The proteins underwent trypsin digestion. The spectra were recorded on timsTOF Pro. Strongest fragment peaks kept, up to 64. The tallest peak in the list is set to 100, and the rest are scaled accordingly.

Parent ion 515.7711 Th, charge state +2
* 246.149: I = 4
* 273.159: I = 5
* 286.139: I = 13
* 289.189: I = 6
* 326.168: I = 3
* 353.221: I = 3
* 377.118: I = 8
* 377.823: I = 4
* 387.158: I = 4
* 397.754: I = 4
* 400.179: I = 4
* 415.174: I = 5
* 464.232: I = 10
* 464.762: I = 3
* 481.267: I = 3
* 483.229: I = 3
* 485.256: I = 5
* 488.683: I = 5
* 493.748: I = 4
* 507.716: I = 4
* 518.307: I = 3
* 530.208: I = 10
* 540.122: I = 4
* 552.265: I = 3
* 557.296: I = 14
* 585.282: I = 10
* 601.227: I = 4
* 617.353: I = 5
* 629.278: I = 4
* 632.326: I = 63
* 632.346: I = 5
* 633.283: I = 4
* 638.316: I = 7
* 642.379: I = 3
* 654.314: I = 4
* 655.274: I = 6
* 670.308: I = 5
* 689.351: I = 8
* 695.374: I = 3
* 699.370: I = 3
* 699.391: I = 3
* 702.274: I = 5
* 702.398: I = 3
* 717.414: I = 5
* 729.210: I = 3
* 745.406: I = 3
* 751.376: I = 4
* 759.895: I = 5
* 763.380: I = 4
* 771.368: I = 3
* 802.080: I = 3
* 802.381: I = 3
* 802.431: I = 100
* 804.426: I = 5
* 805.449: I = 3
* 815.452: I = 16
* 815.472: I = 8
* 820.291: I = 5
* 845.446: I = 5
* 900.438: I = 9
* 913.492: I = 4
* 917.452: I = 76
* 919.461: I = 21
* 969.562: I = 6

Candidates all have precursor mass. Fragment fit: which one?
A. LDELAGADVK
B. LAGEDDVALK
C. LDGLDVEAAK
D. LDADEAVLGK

Choice C (LDGLDVEAAK).

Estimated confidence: 98%
Fragment ions:
286.139: b3
289.189: y3
632.326: y6
745.406: y7
802.431: y8
900.438: y9-NH3
917.452: y9